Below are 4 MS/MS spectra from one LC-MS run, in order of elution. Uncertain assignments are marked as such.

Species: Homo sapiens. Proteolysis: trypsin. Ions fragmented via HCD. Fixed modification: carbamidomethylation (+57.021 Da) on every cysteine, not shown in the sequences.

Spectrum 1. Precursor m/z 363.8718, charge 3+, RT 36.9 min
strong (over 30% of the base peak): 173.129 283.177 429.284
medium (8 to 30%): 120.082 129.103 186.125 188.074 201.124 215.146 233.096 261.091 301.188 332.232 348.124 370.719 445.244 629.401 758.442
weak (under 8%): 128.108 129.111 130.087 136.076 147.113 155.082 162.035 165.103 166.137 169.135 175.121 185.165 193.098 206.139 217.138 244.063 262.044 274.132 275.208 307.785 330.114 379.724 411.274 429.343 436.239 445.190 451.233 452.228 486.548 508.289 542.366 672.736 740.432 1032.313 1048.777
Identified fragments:
147.113,y1
275.208,y2
332.232,y3
429.284,y4
215.146,y4^2+
542.366,y5
629.401,y6
758.442,y7
379.724,y7^2+
445.244,y8^2+
201.124,b2
129.103,y1-H2O
130.087,y1-NH3
411.274,y4-H2O
740.432,y7-H2O
370.719,y7-H2O^2+
436.239,y8-H2O^2+
173.129,a2
155.082,PG internal
186.125,GK internal
233.096,ME-CO internal
261.091,ME internal
283.177,PGK internal
330.114,MES-H2O internal
348.124,MES internal
Peptide: SLMESLPGKK
Confidence in the match: high
Modified residues: none; Monoisotopic mass: 1088.5900 Da; Error: +3.3 ppm; Intensity explained: 83%; Neutral mass: 1088.594 Da

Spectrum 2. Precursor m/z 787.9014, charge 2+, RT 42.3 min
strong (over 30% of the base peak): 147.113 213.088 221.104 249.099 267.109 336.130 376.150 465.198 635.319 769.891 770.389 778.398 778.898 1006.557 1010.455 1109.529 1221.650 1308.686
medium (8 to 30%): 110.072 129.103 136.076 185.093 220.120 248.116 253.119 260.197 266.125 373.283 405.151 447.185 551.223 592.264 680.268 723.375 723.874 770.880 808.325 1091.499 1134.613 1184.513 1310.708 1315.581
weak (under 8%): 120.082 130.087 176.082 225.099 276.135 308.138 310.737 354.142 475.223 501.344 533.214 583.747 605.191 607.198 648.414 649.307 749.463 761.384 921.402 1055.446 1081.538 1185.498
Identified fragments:
147.113,y1
260.197,y2
373.283,y3
501.344,y4
648.414,y5
749.463,y6
1006.557,y8
1134.613,y9
1221.650,y10
1308.686,y11
723.375,y12^2+
267.109,b2
354.142,b3
1315.581,b11
129.103,y1-H2O
130.087,y1-NH3
249.099,b2-H2O
336.130,b3-H2O
551.223,b5-H2O
680.268,b6-H2O
808.325,b7-H2O
405.151,b7-NH3^2+
1184.513,b10-H2O
1185.498,b10-NH3
649.307,b11-H2O^2+
778.898,p-H2O^2+
225.099,HS internal
276.135,FQ internal
110.072,imm H
120.082,imm F
723.874,y12^2+ isotope
Peptide: Q[+0.9840]HSSQEQTFQLLK
Confidence in the match: fairly high
Modified residues: deamidation on Q1; Monoisotopic mass: 1573.7736 Da; Error: +9.3 ppm; Intensity explained: 48%; Neutral mass: 1573.788 Da

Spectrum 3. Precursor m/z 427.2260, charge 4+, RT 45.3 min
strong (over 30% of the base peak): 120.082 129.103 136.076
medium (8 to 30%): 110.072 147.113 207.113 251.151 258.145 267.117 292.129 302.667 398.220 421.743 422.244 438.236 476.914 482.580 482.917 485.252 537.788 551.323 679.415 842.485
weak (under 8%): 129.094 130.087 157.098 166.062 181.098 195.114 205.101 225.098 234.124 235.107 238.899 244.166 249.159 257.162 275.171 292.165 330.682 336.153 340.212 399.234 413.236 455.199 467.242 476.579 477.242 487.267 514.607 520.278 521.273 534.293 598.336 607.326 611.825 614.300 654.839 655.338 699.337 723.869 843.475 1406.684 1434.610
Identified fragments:
147.113,y1
275.171,y2
438.236,y3
551.323,y4
679.415,y5
340.212,y5^2+
842.485,y6
421.743,y6^2+
487.267,y7^2+
537.788,y8^2+
654.839,y10^2+
482.580,y11^3+
520.278,y12^3+
398.220,b3
485.252,b4
129.103,y1-H2O
130.087,y1-NH3
257.162,y2-H2O
258.145,y2-NH3
534.293,y4-NH3
413.236,y6-NH3^2+
467.242,b4-H2O
234.124,b4-H2O^2+
207.113,SF-CO internal
225.098,HS internal
235.107,SF internal
251.151,LH internal
292.129,YQ internal
292.165,YK internal
110.072,imm H
120.082,imm F
136.076,imm Y
422.244,y6^2+ isotope
482.917,y11^3+ isotope
655.338,y10^2+ isotope
Peptide: FLHSFTMYKLYQK
Confidence in the match: high
Modified residues: none; Monoisotopic mass: 1704.8698 Da; Error: +3.0 ppm; Intensity explained: 79%; Neutral mass: 1704.875 Da

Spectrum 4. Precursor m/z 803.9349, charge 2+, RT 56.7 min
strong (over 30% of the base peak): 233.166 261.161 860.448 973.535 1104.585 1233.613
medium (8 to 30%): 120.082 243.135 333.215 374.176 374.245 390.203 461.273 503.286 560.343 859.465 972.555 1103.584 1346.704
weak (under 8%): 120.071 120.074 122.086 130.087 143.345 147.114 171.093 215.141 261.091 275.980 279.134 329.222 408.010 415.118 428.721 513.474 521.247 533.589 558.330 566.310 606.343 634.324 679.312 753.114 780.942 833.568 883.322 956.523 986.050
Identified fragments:
147.114,y1
333.215,y3
461.273,y4
560.343,y5
860.448,y8
973.535,y9
1104.585,y10
1233.613,y11
1346.704,y12
261.161,b2
374.245,b3
503.286,b4
634.324,b5
130.087,y1-NH3
233.166,a2
215.141,LE-CO internal
243.135,LE internal
261.091,EM internal
374.176,LEM internal
390.203,FLE internal
521.247,FLEM internal
120.082,imm F
Peptide: LFLEMIGN[+0.9840]QVQSVK
Confidence in the match: low
Other contenders: LFLEMIGNQ[+0.9840]VQSVK (low)
These differ only in where the modification sits.
Neutral mass: 1605.855 Da